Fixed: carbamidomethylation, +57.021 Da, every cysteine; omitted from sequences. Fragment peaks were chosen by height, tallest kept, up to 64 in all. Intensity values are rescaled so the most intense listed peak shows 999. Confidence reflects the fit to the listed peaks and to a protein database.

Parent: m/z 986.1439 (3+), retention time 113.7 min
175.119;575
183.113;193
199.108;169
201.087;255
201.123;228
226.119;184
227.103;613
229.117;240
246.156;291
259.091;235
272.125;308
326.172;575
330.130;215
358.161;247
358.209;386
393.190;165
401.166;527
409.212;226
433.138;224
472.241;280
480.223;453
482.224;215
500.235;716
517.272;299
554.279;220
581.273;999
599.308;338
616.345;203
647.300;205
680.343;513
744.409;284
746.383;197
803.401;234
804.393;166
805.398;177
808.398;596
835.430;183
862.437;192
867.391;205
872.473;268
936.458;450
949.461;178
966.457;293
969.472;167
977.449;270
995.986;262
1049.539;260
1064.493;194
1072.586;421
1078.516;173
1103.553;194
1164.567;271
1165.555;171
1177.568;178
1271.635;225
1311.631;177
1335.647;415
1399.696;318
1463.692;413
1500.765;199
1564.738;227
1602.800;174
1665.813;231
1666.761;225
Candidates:
1. AAEEVVFGYPEVTTGAGNDLQQVTSM[Oxidation]AR (prob. 0.99)
Modified residues: oxidation on M26; Chemical formula: C126H198N34O46S; Precursor mass error: +6.0 ppm; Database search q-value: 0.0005; Residues the ladder does not order: A1-E3, P10-T13, G15-A16, G17-N18
Peak identities: y1 (175.12), int VT-H2O (183.11), int PE-CO (199.11), int AE (201.09), int VT (201.12), int PE (227.10), int EV (229.12), y2 (246.16), int EE (259.09), b3 (272.13), int PEV (326.17), int AEE (330.13), int EEV (358.16), y3 (393.19), b4 (401.17), a5 (472.24), y4 (480.22), b5-H2O (482.22), b5 (500.24), y5-CH4SO (517.27), y5 (581.27), b6 (599.31), y6-CH4SO (616.35), y6 (680.34), b7 (746.38), b8 (803.40), y7 (808.40), y8 (936.46), b9 (966.46), y19²⁺ (995.99), y9 (1049.54), y10 (1164.57), y12-CH4SO (1271.64), y12 (1335.65), y14-CH4SO (1399.70), y14 (1463.69), y15 (1564.74)

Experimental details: Protease used: trypsin. MS instrument: Q Exactive.